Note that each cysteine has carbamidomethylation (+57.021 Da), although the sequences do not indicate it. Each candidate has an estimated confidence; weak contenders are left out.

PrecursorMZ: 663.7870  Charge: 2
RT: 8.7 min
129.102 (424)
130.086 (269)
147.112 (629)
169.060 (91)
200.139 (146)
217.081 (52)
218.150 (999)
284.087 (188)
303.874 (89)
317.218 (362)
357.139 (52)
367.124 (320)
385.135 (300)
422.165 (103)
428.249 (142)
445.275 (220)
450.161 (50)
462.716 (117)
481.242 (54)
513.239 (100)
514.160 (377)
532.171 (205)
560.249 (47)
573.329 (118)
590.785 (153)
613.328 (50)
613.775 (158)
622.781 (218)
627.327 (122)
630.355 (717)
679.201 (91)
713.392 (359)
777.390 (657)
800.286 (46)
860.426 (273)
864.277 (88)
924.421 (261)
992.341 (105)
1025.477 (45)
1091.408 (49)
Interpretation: EGDTM[Oxidation]M[Oxidation]GQQVAK, probability 99%
Mods: oxidation on M5 and oxidation on M6
Mass error: +0.2 ppm
Share of listed intensity explained: 80%
Backbone bonds with an ion: 9 of 11
From protein: Prostaglandin reductase 1 (PTGR1, Q14914)
Species: Homo sapiens
Measured neutral mass: 1325.559 Da
Order not shown by the fragments: E1-D3
Annotation: 129.102 y1-H2O+, 130.086 y1-NH3+, 147.112 y1+, 169.060 b2-H2O+, 200.139 y2-H2O+, 217.081 internal DT, 218.150 y2+, 284.087 b3-H2O+, 317.218 y3+, 385.135 b4-H2O+, 428.249 y4-NH3+, 445.275 y4+, 462.716 y8++, 481.242 y9-CH4SO++, 513.239 y9++, 532.171 b5-H2O+, 573.329 y5+, 613.328 y6-NH3+, 630.355 y6+, 679.201 b6-H2O+, 713.392 y7-CH4SO+, 777.390 y7+, 860.426 y8-CH4SO+, 864.277 b8-H2O+, 924.421 y8+, 992.341 b9-H2O+, 1025.477 y9+, 1091.408 b10-H2O+

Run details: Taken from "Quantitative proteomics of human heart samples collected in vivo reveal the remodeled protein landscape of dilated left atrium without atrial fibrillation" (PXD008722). This sample is of Homo sapiens origin. Sample conditions: material: right atrium biopsy; clinical group: mitral valve regurgitation; fraction: 11. Proteins were digested with trypsin. MS instrument: Q Exactive | fragmentation: HCD.